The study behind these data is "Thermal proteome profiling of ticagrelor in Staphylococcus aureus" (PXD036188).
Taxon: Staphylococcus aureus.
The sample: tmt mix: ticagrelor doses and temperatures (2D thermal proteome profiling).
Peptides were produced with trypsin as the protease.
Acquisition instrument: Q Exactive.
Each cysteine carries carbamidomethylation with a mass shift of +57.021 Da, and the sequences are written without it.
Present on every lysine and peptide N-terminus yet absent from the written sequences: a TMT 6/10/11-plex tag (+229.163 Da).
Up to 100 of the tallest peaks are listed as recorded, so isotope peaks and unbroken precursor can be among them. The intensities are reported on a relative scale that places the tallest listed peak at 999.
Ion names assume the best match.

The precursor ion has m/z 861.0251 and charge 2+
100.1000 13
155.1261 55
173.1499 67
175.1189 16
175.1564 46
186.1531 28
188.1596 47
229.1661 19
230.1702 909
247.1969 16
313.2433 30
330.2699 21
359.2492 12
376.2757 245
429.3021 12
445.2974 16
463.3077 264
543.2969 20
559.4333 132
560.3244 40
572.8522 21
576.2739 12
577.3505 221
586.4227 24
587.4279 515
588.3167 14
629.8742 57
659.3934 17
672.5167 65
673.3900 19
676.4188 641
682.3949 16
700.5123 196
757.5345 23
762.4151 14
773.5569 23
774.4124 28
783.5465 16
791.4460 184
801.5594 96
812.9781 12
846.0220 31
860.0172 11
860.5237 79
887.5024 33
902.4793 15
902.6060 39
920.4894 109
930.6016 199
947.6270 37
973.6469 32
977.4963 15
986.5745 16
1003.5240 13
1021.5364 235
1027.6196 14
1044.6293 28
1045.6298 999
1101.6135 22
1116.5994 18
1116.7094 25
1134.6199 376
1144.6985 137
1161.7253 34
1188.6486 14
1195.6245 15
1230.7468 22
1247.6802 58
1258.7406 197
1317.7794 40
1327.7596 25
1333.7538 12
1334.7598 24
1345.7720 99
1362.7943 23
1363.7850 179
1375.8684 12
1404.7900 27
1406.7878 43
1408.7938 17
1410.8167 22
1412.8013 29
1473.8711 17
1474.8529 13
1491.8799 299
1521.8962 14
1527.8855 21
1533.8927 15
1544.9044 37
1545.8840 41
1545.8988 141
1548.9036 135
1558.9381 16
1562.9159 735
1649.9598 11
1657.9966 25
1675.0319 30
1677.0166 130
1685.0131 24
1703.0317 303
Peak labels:
376.2757 y1
463.3077 y2
577.3505 y3
676.4188 y4
791.4460 y5
920.4894 y6
1021.5364 y7
1134.6199 y8
587.4279 b1
700.5123 b2
801.5594 b3
930.6016 b4
1045.6298 b5
1144.6985 b6
572.8522 b6++
1258.7406 b7
629.8742 b7++
1345.7720 b8
673.3900 b8++
359.2492 y1-NH3
445.2974 y2-H2O
560.3244 y3-NH3
659.3934 y4-NH3
774.4124 y5-NH3
902.4793 y6-H2O
1003.5240 y7-H2O
1116.5994 y8-H2O
783.5465 b3-H2O
1027.6196 b5-H2O
1327.7596 b8-H2O
559.4333 a1
672.5167 a2
902.6060 a4
1116.7094 a6
1230.7468 a7
1317.7794 a8
230.1702 intact tag
Assignment: KLTEDVNSK - 50% / KITEDVNSK - 50%
Observed mass: 1720.036 Da